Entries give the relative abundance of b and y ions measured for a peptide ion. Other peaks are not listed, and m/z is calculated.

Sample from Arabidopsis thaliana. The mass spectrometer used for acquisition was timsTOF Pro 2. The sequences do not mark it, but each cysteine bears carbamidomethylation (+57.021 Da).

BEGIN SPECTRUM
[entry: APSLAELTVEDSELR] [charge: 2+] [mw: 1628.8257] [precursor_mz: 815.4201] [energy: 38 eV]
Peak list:
- 369.213 (48) <b4>
- 440.250 (56) <b5>
- 569.293 (67) <b6>
- 619.305 (94) <y5>
- 682.377 (100) <b7>
- 748.347 (61) <y6>
- 847.416 (53) <y7>
- 948.463 (50) <y8>
- 1061.547 (86) <y9>
- 1190.590 (41) <y10>
- 1261.627 (48) <y11>
END SPECTRUM

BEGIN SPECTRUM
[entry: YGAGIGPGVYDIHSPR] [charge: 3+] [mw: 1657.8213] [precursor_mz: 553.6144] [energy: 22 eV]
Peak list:
- 292.129 (21) <b3>
- 359.204 (34) <y3>
- 362.690 (100) <y6²⁺>
- 496.263 (46) <y4>
- 519.256 (37) <b6>
- 570.793 (62) <y10²⁺>
- 599.304 (66) <y11²⁺>
- 655.846 (66) <y12²⁺>
- 684.357 (71) <y13²⁺>
- 719.875 (26) <y14²⁺>
- 748.386 (25) <y15²⁺>
- 887.437 (32) <y7>
END SPECTRUM

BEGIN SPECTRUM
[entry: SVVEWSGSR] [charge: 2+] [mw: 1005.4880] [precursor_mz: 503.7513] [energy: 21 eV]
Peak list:
- 286.176 (55) <b3>
- 406.204 (57) <y4>
- 415.219 (50) <b4>
- 592.284 (85) <y5>
- 601.298 (94) <b5>
- 721.326 (100) <y6>
- 820.395 (63) <y7>
END SPECTRUM

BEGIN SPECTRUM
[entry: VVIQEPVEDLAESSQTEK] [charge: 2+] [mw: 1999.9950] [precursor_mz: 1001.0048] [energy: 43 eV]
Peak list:
- 312.228 (67) <b3>
- 440.287 (47) <b4>
- 569.329 (100) <b5>
- 592.294 (58) <y5>
- 666.382 (70) <b6>
- 679.326 (53) <y6>
- 808.368 (90) <y7>
- 879.405 (47) <y8>
- 1193.641 (67) <b11>
- 1236.559 (85) <y11>
- 1322.684 (73) <b12>
- 1432.680 (98) <y13>
- 1561.723 (49) <y14>
END SPECTRUM

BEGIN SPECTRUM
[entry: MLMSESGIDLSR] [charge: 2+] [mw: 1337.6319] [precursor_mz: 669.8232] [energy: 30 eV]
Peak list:
- 490.262 (100) <y4>
- 603.346 (27) <y5>
- 660.367 (75) <y6>
- 747.400 (48) <y7>
- 876.442 (100) <y8>
- 963.474 (38) <y9>
END SPECTRUM

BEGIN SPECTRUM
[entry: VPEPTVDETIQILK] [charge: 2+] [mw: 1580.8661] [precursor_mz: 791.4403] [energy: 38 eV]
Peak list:
- 260.197 (30) <y2>
- 326.171 (36) <b3>
- 373.281 (100) <y3>
- 501.340 (63) <y4>
- 623.340 (26) <b6>
- 715.471 (27) <y6>
- 844.514 (11) <y7>
- 959.541 (52) <y8>
- 968.457 (34) <b9>
- 1058.609 (33) <y9>
- 1081.541 (22) <b10>
- 1159.657 (36) <y10>
- 1256.710 (24) <y11>
- 1385.752 (24) <y12>
END SPECTRUM